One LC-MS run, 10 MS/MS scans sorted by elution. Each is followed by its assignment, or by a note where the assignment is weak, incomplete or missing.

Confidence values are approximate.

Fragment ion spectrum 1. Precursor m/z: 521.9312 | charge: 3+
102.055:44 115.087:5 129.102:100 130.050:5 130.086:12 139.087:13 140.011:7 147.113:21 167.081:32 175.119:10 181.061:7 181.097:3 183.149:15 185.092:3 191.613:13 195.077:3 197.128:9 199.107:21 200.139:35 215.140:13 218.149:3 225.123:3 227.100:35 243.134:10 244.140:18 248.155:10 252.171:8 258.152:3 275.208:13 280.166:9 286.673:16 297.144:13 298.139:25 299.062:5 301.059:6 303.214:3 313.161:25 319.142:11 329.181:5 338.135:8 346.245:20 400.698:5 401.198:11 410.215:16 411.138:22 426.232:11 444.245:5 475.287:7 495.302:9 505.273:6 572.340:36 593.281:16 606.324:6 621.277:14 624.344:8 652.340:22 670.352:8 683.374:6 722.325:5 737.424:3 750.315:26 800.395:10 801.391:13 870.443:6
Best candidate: SRS[Phospho]PLELEPEAKK, 0.99
Elemental formula: C64H111N18O25P
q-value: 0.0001
Neutral mass: 1562.772 Da
What each peak is:
mz,ion
129.102,y1-H2O+
102.055,immonium E
572.340,y5+
750.315,b6+
313.161,b3-H3PO4+
298.139,internal PEA
411.138,b3+
652.340,b6-H3PO4+
147.113,y1+
346.245,y3+
244.140,b2+
410.215,b4-H3PO4+
593.281,a5+
286.673,y5++
621.277,b5+
275.208,y2+
130.086,y1-NH3+
426.232,internal PEAK
475.287,y4+
683.374,y6-H2O+
329.181,internal EAK
722.325,a6+

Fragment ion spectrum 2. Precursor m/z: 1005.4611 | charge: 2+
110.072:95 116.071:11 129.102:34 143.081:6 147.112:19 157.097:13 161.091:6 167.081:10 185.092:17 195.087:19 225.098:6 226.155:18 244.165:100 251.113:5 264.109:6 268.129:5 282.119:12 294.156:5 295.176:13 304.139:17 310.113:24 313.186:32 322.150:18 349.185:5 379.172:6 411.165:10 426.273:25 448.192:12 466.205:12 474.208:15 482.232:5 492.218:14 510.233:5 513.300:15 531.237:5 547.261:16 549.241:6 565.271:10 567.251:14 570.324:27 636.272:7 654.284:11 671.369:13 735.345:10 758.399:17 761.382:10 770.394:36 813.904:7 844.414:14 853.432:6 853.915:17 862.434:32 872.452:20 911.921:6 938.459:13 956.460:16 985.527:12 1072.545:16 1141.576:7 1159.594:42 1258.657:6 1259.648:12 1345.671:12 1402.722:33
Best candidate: STPSHGSVSSLNSTGSLS[Phospho]PK, 0.99
Elemental formula: C79H133N24O35P
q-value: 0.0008
Neutral mass: 2008.908 Da
What each peak is:
mz,ion
244.165,y2+
110.072,immonium H
1159.594,y12-H3PO4+
770.394,y16-H3PO4++
129.102,y1-H2O+
1402.722,y15-H3PO4+
313.186,y3-H3PO4+
862.434,y18-H3PO4++
570.324,y6-H3PO4+
426.273,y4-H3PO4+
872.452,y9-H3PO4+
147.112,y1+
195.087,internal HG
226.155,y2-H2O+
322.150,internal PSH
758.399,y8-H3PO4+
304.139,internal PSH-H2O
185.092,internal PS
513.300,y5-H3PO4+
492.218,b5-H2O+
567.251,b6+
157.097,internal PS-CO
671.369,y7-H3PO4+
466.205,internal PSHGS
985.527,y10-H3PO4+
282.119,internal SHG
654.284,b7+
167.081,internal PS-H2O
565.271,internal PSHGSV
411.165,y3+
735.345,b8-H2O+
813.904,y17-H3PO4++
636.272,b7-H2O+
264.109,internal SHG-H2O
1258.657,y13-H3PO4+
225.098,internal SH
549.241,b6-H2O+
379.172,internal PSHG
161.091,a2+
482.232,a5+
268.129,b3-H2O+
510.233,b5+

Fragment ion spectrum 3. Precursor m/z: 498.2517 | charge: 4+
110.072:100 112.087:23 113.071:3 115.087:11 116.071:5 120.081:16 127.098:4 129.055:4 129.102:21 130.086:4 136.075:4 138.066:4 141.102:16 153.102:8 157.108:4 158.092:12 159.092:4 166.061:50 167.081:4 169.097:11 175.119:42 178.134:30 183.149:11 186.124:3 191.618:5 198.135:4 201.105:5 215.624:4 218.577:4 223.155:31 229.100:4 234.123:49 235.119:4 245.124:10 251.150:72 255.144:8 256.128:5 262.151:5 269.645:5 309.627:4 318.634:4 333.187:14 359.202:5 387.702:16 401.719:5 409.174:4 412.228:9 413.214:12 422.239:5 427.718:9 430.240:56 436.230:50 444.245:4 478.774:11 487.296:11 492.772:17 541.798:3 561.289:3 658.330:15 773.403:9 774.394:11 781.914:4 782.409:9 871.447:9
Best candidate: LHPPLNHSRS[Phospho]IPMPASR, 0.50; or LHPPLNHS[Phospho]RSIPMPASR, 0.40
Positional isomers that this scan does not fully resolve.
Neutral mass: 1988.978 Da
What each peak is for the leading candidate:
mz,ion
110.072,immonium H
251.150,b2+
430.240,y4+
175.119,y1+
223.155,a2+
112.087,immonium R-NH3
141.102,internal PA-CO
658.330,y6+
333.187,y3+
413.214,y4-NH3+
158.092,y1-NH3+
169.097,internal PA
245.124,y2-NH3+
412.228,y4-H2O+
262.151,y2+
201.105,internal PM-CO
256.128,internal PAS
422.239,internal PPLN
215.624,y4++
229.100,internal PM
235.119,internal HP
157.108,y1-H2O+

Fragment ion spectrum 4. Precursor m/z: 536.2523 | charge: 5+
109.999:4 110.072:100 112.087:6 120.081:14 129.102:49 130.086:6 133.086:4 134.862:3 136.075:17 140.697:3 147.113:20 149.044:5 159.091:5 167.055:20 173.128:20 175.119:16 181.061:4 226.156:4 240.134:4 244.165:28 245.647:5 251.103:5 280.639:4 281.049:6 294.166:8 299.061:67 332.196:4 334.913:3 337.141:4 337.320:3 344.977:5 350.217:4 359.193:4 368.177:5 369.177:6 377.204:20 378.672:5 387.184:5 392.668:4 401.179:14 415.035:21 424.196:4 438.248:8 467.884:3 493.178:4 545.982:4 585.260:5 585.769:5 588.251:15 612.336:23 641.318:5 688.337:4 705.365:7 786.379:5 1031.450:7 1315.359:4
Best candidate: KQDEYHMVHLVC[Carbamidomethyl]TSRT[Phospho]PPSSPK, 0.55; or KQDEYHMVHLVC[Carbamidomethyl]TS[Phospho]RTPPSSPK, 0.20; or KQDEYHMVHLVC[Carbamidomethyl]T[Phospho]SRTPPSSPK, 0.10; or other, 0.15
Positional isomers that this scan does not fully resolve.
Neutral mass: 2676.225 Da
What each peak is for the leading candidate:
mz,ion
110.072,immonium H
129.102,y1-H2O+
244.165,y2+
612.336,y6+
147.113,y1+
136.075,immonium Y
120.081,b2-H2O++
401.179,b6++
1031.450,b8+
130.086,y1-NH3+
112.087,immonium R-NH3
369.177,internal PPSS
368.177,internal HMV
392.668,b6-NH3++
240.134,b2-NH3+
226.156,y2-H2O+
350.217,internal VHL

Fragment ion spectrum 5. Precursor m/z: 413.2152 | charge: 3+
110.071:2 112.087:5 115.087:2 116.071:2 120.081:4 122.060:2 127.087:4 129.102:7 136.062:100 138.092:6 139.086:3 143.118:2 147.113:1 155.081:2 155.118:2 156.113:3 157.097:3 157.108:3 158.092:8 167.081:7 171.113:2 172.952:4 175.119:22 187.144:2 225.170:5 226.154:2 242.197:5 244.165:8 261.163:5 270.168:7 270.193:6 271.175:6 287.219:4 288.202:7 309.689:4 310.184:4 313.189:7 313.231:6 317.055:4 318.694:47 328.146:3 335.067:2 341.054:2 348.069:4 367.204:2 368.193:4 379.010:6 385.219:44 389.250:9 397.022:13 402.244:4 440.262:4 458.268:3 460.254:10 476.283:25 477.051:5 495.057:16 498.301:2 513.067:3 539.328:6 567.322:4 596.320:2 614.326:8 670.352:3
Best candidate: RIDIS[Phospho]PSTLR, 0.99
Elemental formula: C49H89N16O19P
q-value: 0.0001
Neutral mass: 1236.624 Da
What each peak is:
mz,ion
385.219,b3+
476.283,y4+
175.119,y1+
389.250,y3+
158.092,y1-NH3+
288.202,y2+
270.193,b2+
271.175,y2-NH3+
112.087,immonium R-NH3
242.197,a2+
368.193,b3-NH3+
567.322,b5-H3PO4+
127.087,b2-NH3++
458.268,y4-H2O+
157.108,y1-H2O+
367.204,b3-H2O+
498.301,b4+

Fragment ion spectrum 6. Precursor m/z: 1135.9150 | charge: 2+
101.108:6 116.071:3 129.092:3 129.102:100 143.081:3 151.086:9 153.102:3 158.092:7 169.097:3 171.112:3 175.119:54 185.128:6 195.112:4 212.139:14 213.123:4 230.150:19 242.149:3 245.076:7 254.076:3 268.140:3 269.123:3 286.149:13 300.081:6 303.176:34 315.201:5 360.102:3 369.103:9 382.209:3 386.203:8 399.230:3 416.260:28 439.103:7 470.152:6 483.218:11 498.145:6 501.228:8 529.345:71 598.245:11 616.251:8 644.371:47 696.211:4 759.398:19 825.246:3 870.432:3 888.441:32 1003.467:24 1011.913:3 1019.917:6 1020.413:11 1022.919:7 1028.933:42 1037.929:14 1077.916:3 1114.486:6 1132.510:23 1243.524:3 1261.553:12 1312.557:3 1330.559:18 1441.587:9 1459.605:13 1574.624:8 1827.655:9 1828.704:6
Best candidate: KTSS[Phospho]DDES[Phospho]EEDEDDLLQR, 0.65; or KTS[Phospho]SDDES[Phospho]EEDEDDLLQR, 0.35
Positional isomers that this scan does not fully resolve.
Neutral mass: 2269.815 Da
What each peak is for the leading candidate:
mz,ion
529.345,y4+
175.119,y1+
644.371,y5+
303.176,y2+
888.441,y7+
416.260,y3+
1003.467,y8+
1132.510,y9+
230.150,b2+
759.398,y6+
212.139,b2-H2O+
1459.605,y12-H3PO4+
286.149,y2-NH3+
1261.553,y10+
616.251,b6-H3PO4+
501.228,b5-H3PO4+
386.203,b4-H3PO4+
245.076,internal DE
158.092,y1-NH3+
101.108,a1+
213.123,b2-NH3+
870.432,y7-H2O+
360.102,internal DDE
399.230,y3-NH3+
242.149,internal LQ

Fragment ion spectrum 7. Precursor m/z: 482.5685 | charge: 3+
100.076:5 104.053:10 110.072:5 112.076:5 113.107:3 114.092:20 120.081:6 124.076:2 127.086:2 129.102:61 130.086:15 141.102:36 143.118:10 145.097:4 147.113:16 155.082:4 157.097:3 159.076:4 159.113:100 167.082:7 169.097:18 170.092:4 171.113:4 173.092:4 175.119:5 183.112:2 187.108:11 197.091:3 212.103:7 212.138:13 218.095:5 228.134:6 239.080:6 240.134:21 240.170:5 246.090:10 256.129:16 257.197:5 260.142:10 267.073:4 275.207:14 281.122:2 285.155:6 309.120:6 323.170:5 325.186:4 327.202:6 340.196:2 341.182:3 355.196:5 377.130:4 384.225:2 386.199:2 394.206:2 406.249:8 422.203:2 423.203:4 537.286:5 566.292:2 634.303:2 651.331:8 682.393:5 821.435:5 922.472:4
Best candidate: S[Phospho]VSVATGLNMMKK, 0.85; or SVS[Phospho]VATGLNMMKK, 0.15
Positional isomers that this scan does not fully resolve.
Elemental formula: C57H105N16O21PS2
Neutral mass: 1444.684 Da
What each peak is for the leading candidate:
mz,ion
129.102,y1-H2O+
169.097,b2-H3PO4+
256.129,b3-H3PO4+
147.113,y1+
130.086,y1-NH3+
275.207,y2+
104.053,immonium M
651.331,y5+
406.249,y3+
239.080,a2+
285.155,internal GLN
537.286,y4+
355.196,b4-H3PO4+
821.435,y7+
257.197,y2-H2O+
267.073,b2+
377.130,internal NMM
634.303,y5-NH3+

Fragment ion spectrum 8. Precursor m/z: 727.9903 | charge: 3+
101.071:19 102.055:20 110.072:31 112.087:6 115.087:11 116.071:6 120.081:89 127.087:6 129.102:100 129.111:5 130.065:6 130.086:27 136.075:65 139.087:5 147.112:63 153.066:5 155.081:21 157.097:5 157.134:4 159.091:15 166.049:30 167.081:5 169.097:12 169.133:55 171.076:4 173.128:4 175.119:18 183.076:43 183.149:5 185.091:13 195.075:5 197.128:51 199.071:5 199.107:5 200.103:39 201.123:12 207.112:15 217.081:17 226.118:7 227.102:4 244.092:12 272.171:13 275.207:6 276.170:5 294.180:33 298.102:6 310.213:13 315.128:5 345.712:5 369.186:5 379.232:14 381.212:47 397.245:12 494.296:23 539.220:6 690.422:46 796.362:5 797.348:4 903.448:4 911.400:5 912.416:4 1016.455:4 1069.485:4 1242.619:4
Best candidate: AQDTIS[Phospho]RGSDDS[Phospho]VPVISFK, 0.20; or AQDT[Phospho]ISRGSDDS[Phospho]VPVISFK, 0.20; or AQDTISRGS[Phospho]DDS[Phospho]VPVISFK, 0.15; or AQDTIS[Phospho]RGS[Phospho]DDSVPVISFK, 0.10; or other, 0.35
Positional isomers that this scan does not fully resolve.
Neutral mass: 2180.949 Da
What each peak is for the leading candidate:
mz,ion
129.102,y1-H2O+
120.081,immonium F
147.112,y1+
381.212,y3+
690.422,y6+
183.076,b2-NH3+
200.103,b2+
294.180,y2+
130.086,y1-NH3+
494.296,y4+
101.071,immonium Q
310.213,internal PVI
397.245,internal PVIS
112.087,immonium R-NH3
298.102,b3-NH3+
345.712,y6++
276.170,y2-H2O+
315.128,b3+

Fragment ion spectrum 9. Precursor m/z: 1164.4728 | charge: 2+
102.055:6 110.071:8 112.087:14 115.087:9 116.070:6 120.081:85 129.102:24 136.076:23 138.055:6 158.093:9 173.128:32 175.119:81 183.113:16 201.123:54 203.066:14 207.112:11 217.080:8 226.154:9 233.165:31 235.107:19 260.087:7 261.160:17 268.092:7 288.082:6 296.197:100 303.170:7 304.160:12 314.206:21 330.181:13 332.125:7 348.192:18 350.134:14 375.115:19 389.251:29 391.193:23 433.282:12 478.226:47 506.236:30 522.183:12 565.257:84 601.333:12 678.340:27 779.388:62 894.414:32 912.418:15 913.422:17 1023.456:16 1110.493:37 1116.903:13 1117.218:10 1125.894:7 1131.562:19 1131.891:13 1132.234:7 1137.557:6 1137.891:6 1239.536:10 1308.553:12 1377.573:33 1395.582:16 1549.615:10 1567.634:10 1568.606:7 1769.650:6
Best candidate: LSLFSDGDSS[Phospho]ESEDTLSSSER, 0.75; or LSLFSDGDS[Phospho]SESEDTLSSSER, 0.25
Positional isomers that this scan does not fully resolve.
Neutral mass: 2326.931 Da
What each peak is for the leading candidate:
mz,ion
296.197,b3-H2O+
120.081,immonium F
565.257,y5+
175.119,y1+
779.388,y7+
201.123,b2+
478.226,y4+
1110.493,y10+
173.128,a2+
894.414,y8+
233.165,internal LF-CO
678.340,y6+
391.193,y3+
314.206,b3+
235.107,internal FS
375.115,internal SDGD
348.192,internal SLF
261.160,internal LF
1023.456,y9+
1395.582,y13-H3PO4+
183.113,b2-H2O+
350.134,internal FSD
203.066,internal SD
112.087,immonium R-NH3
330.181,internal SLF-H2O
1308.553,y12-H3PO4+
304.160,y2+
207.112,internal FS-CO
1567.634,y15-H3PO4+
1239.536,y11+
158.093,y1-NH3+
217.080,internal ES
332.125,internal FSD-H2O
260.087,internal SDG
288.082,internal DGD
102.055,immonium E

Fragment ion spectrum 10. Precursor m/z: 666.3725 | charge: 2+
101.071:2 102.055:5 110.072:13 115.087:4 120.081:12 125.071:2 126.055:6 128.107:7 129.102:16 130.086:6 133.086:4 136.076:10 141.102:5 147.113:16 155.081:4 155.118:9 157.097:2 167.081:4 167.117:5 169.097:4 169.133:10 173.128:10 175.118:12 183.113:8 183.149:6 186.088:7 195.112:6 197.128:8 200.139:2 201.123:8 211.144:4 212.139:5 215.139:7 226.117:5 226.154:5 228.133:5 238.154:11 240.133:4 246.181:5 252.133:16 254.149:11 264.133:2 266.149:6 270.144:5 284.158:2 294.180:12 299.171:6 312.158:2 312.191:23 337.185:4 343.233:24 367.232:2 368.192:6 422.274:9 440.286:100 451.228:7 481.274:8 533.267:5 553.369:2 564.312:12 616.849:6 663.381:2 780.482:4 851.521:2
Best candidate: VTS[Phospho]LANLIPPVK, 0.85; or VT[Phospho]SLANLIPPVK, 0.10
Positional isomers that this scan does not fully resolve.
Elemental formula: C58H103N14O19P
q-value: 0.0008
Neutral mass: 1330.730 Da
What each peak is for the leading candidate:
mz,ion
440.286,y4+
343.233,y3+
147.113,y1+
129.102,y1-H2O+
294.180,internal PPV
173.128,a2+
422.274,y4-H2O+
183.113,b2-H2O+
201.123,b2+
130.086,y1-NH3+
299.171,internal LAN
270.144,b3-H3PO4+
246.181,y2+
553.369,y5+

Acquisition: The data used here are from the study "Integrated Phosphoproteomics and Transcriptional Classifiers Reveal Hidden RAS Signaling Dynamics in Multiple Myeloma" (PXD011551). Organism: Homo sapiens. Sample details: health: multiple myeloma; strain: MM.1S; extract: phosphopeptide enrichment (Fe3+-IMAC). The digest was prepared with trypsin. Measured on Q Exactive Plus (HCD).